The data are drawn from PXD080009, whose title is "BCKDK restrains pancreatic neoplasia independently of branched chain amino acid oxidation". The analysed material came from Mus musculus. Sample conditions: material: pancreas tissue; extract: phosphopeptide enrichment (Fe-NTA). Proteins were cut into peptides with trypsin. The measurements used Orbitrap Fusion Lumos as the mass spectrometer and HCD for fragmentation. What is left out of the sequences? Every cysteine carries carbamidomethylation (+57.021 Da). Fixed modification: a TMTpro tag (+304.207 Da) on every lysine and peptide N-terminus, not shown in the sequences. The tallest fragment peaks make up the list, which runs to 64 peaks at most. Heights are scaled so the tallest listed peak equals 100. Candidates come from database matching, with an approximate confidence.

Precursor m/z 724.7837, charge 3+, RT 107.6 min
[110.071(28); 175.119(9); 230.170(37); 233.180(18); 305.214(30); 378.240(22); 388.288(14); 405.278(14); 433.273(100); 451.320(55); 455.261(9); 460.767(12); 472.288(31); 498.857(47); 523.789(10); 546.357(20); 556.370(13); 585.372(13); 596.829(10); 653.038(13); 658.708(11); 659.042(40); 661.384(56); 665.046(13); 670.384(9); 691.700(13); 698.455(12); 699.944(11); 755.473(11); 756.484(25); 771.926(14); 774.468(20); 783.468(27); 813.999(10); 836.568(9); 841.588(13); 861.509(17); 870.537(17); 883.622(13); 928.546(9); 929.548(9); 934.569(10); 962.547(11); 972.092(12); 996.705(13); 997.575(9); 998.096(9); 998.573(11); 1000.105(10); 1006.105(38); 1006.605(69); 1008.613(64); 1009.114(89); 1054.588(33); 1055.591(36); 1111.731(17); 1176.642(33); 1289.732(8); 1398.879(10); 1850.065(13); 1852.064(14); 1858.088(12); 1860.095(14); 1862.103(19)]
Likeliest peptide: QIDLSTVDLKK - 0.99
Modifications: only the fixed ones; Elemental formula: C79[13C]21H173N17[15N]6O28; Precursor mass error: -2.5 ppm; Intensity explained: 37%; Protein match: Mesencephalic astrocyte-derived neurotrophic factor (Manf, Q9CXI5); Species: Mus musculus; Observed mass: 2171.329 Da; Stretches of unproven order: S5-T6
Ions assigned: b1 433.273, b3 661.384, y1 451.320, y3(2+) 498.857, b8 1176.642, cleaved tag 305.214, y8(2+) 756.484, b4 774.468, b2 546.357, y4 1111.731, y10(2+) 870.537, a1 405.278, y4(2+) 556.370, y3 996.705, y2 883.622, y7(2+) 699.944, b6 962.547, y7 1398.879, y9(2+) 813.999, b9 1289.732